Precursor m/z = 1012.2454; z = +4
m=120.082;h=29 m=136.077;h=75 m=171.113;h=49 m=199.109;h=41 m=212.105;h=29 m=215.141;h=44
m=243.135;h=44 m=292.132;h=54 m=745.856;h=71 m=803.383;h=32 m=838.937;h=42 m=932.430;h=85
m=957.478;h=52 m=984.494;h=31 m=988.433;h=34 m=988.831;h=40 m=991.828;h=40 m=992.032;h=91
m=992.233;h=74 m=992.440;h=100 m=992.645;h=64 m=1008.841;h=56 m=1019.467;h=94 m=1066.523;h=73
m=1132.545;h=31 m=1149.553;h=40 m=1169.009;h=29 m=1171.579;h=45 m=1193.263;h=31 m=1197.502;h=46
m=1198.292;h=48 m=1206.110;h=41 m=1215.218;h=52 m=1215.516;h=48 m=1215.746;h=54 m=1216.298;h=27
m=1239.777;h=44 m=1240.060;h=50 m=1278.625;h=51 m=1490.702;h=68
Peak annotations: 932.43 is y7+; 1019.47 is y8+; 1132.55 is y9+; 1490.70 is y12+; 745.86 is y12++; 803.38 is y13++; 243.14 is b2+; 1066.52 is b18++; 1171.58 is b20++; 1278.63 is b22++; 215.14 is a2+; 120.08 is imm F; 136.08 is imm Y
Interpretation: EIYQPWHTFKDNVGISTDPIVN(deam)PNFISPHNFMMR
Confidence: 35%
Also possible: EIYQPWHTFKDN(deam)VGISTDPIVNPNFISPHNFMMR (10%); EIYQPWHTFKDNVGISTDPIVNPNFISPHNFMMR as its M+1 isotope (5%); another sequence or form (50%)
Precursor neutral mass: 4044.952 Da

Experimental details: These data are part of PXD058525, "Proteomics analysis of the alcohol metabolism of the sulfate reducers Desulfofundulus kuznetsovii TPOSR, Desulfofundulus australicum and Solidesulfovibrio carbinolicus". Recorded for this sample: material: cells; genotype: wild type; treatment: electron donor: methanol; dose: 20 mM; medium: sulfate basal medium with cobalt and vitamin B12; time: mid-exponential phase. The digesting enzyme was trypsin. The instrument was Orbitrap Exploris 480, and the fragmentation method was HCD.